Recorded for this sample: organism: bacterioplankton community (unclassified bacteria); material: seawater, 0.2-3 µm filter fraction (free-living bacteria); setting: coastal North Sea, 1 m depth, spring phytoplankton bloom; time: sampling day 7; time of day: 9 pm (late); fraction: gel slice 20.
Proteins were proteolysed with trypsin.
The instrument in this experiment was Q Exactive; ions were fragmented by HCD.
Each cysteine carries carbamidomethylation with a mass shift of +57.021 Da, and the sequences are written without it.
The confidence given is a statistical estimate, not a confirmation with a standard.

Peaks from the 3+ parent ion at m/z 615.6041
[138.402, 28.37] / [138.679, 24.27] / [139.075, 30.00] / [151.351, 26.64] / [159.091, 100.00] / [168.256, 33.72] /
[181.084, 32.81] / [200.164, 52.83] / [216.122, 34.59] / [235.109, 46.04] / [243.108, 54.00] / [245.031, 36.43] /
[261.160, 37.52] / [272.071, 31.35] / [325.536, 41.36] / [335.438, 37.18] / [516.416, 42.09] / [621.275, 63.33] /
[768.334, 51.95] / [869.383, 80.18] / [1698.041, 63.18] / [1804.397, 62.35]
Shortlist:
1) NGALDFGWDTFDEETK - 0.90
Molecular formula: C82H113N19O30 | Monoisotopic mass: 1843.7901 Da | Precursor neutral mass: 1843.790 Da
Marked peaks: 159.091 = imm. W; 869.383 = y7; 621.275 = y5; 243.108 = b3; 768.334 = y6